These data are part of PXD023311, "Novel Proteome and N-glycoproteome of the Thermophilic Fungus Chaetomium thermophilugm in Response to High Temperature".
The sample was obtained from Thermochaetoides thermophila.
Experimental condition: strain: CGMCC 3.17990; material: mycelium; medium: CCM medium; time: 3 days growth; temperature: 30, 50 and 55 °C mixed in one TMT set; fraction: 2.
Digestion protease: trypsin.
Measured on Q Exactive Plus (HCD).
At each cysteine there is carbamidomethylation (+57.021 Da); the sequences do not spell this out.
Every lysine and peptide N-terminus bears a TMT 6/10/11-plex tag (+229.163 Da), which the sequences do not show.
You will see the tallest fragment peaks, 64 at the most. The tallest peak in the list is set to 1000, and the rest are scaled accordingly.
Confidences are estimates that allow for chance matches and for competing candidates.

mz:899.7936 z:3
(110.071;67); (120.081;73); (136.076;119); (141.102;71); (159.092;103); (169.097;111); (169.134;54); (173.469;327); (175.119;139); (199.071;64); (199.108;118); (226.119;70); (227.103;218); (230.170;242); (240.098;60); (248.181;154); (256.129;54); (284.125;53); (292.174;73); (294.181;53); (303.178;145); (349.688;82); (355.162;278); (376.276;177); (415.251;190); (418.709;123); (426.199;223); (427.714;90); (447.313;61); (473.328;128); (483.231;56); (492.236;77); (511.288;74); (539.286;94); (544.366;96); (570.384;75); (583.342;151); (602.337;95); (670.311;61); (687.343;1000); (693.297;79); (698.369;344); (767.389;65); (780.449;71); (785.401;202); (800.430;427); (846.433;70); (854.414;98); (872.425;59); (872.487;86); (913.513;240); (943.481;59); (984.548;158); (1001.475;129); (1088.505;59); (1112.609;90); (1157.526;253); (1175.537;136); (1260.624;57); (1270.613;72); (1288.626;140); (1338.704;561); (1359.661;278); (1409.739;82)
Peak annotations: y1+ +R at 175.119, y2+ +Q at 303.178, y6+ at 687.343, y7+ +L at 800.430, y8+ +L at 913.513, y9+ +A at 984.548, y10+ +Q at 1112.609, y12+ +PE at 1338.704, y13+ +A at 1409.739, b2+ +AN at 415.251, b4+ +PA at 583.342, b5+ +D at 698.369, b6+ +S at 785.401, b7+ +S at 872.425, b8+ +E at 1001.475, b9+ +S at 1088.505, b10+ +S at 1175.537, b11+ +L at 1288.626, b12+ +A at 1359.661, y6-NH3+ at 670.311, b6-H2O+ at 767.389, b7-H2O+ at 854.414, b10-H2O+ at 1157.526, b11-H2O+ at 1270.613, a11+ at 1260.624, internal-PA-CO at 141.102, internal-PA at 169.097, internal-PE-CO at 199.108, internal-PE at 227.103, internal-PSA at 256.129, internal-PAD at 284.125, internal-PEQ at 355.162, internal-APEQ at 426.199, internal-PEQAL at 539.286, intact tag at 230.170
Sequences that fit:
1) ANPADSSESSLAPEQALLPSAEQR (99%)
Elemental formula: C110[13C]4H186N31[15N]O43
Matched intensity: 71%
Backbone bonds with an ion: 17 of 23
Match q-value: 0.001
Species: Chaetomium thermophilum
Precursor neutral mass: 2696.359 Da